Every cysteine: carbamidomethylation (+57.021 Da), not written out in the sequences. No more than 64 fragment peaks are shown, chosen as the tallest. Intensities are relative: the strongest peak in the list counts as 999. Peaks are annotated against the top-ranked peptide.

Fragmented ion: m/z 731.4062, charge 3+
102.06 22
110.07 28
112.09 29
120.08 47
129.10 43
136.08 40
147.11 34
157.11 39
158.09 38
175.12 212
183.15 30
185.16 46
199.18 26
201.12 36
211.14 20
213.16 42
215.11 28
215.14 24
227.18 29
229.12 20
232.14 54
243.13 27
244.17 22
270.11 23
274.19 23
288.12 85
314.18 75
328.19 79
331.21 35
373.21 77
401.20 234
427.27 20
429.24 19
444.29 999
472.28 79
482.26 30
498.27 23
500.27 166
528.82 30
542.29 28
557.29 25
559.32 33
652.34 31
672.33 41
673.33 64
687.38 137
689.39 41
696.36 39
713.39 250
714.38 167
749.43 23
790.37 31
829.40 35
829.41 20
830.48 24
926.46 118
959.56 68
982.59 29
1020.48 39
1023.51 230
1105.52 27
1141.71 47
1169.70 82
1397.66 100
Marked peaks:
- 147.11: y1 +K
- 829.41: y8
- 926.46: y9 +P
- 1023.51: y10 +P
- 749.43: b7
- 959.56: b9 +PL
- 528.82: b10 2+ +P
- 1169.70: b11 +L
- 129.10: y1-H2O
- 713.39: y14-H2O 2+
- 175.12: b3-H2O 2+
- 1141.71: a11
- 559.32: int(PLPPPG)
- 102.06: imm. E
- 112.09: imm. R-NH3
Top hit: RLPPSPTPLPLPPPGPSQESK
Reliability: probable, 90%
Elemental formula: C100H162N26O29
Error: -1.5 ppm
Measured neutral mass: 2191.197 Da

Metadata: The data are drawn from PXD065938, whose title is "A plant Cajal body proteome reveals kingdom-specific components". The sample was prepared from Nicotiana benthamiana. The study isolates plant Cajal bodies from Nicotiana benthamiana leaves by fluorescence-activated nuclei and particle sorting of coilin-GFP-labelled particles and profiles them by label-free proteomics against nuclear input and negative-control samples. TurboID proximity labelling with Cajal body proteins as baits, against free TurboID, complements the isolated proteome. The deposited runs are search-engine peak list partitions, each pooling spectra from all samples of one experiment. Recorded for this sample: material: leaf nuclear fractions and isolated Cajal bodies; extract: fluorescence-activated sorted nuclei and particles, crosslink reversed; method: label-free, Orbitrap Exploris 480, top20 HCD; pooled peak list. Enzyme: trypsin. Peaks come from MaxQuant's processed lists, in which most multiply charged fragments are given as 1+.